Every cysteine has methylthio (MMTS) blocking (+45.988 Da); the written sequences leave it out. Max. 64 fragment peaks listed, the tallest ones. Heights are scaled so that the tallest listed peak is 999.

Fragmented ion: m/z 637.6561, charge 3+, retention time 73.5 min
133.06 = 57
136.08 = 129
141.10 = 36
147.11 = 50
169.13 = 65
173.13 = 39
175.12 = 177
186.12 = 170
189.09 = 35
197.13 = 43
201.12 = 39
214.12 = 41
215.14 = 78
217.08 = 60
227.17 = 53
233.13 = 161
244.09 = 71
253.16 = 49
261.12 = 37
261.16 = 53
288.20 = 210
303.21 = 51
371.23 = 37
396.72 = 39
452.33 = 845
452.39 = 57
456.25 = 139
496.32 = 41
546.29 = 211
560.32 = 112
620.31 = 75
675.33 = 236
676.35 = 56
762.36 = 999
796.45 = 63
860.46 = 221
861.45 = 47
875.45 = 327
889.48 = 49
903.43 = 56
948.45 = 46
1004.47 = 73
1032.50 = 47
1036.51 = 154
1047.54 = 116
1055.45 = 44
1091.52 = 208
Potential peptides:
1) KKGM[+15.9949]VPYSEISEEEIR (99%)
PTMs: oxidation on M4; Formula: C82H135N21O29S; Theoretical neutral mass: 1909.9455 Da; Mass error: +0.5 ppm; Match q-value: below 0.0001
Peak labels: 175.12 y1; 288.20 y2; 546.29 y4; 675.33 y5; 762.36 y6; 875.45 y7; 1091.52 y9; 560.32 b5; 1036.51 b9; 496.32 b5-CH4SO; 169.13 internal VP-CO; 173.13 internal IS-CO; 186.12 internal KG; 189.09 internal SE-CO; 197.13 internal VP; 201.12 internal IS; 217.08 internal SE; 233.13 internal PY-CO; 261.12 internal PY; 136.08 Imm-Y

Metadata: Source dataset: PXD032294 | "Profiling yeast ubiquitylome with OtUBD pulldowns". The biological source of the sample is Saccharomyces cerevisiae. The enzyme used for digestion was trypsin. The mass spectrometer was Q Exactive.